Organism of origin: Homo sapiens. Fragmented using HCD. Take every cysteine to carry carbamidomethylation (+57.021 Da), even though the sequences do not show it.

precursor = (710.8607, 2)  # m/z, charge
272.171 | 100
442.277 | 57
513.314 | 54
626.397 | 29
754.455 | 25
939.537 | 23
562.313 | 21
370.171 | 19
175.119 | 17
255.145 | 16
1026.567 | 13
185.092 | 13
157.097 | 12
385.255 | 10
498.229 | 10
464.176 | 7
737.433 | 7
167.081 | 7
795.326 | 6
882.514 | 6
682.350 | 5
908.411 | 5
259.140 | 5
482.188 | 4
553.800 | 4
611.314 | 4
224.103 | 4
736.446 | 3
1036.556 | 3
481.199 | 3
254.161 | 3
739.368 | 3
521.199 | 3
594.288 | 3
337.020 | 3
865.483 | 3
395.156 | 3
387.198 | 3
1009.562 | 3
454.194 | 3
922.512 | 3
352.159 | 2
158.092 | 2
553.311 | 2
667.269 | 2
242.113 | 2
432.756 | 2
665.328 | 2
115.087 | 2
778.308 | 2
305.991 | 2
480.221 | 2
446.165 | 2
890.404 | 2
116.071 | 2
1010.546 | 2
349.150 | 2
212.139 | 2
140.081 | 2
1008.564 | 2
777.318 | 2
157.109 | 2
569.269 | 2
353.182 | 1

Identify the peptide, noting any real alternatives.
(pyro)-QDAPSGQQLAGLPR - 99%

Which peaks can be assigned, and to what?
157.097 is int. PS-CO, 157.109 is y1-H2O+, 158.092 is y1-NH3+, 167.081 is int. PS-H2O, 175.119 is y1+, 185.092 is int. PS, 224.103 is int. PSG-H2O, 242.113 is int. PSG, 254.161 is y2-H2O+, 255.145 is y2-NH3+, 272.171 is y2+, 370.171 is int. PSGQ, 385.255 is y3+, 395.156 is b4+, 442.277 is y4+, 454.194 is a5+, 464.176 is b5-H2O+, 482.188 is b5+, 498.229 is int. PSGQQ, 513.314 is y5+, 521.199 is b6-H2O+, 553.311 is y11-H2O++, 553.800 is y11-NH3++, 562.313 is y11++, 611.314 is int. PSGQQL, 626.397 is y6+, 667.269 is b7+, 737.433 is y7-NH3+, 754.455 is y7+, 777.318 is b8-H2O+, 795.326 is b8+, 865.483 is y8-NH3+, 882.514 is y8+, 890.404 is b9-H2O+, 908.411 is b9+, 922.512 is y9-NH3+, 939.537 is y9+, 1008.564 is y10-H2O+, 1026.567 is y10+

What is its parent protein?
RUN and FYVE domain-containing protein 4 (RUFY4, Q6ZNE9), residues 225 to 238.

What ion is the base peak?
That's y2+ at m/z 272.171, in other words the last 2 residues (PR), charge 1+.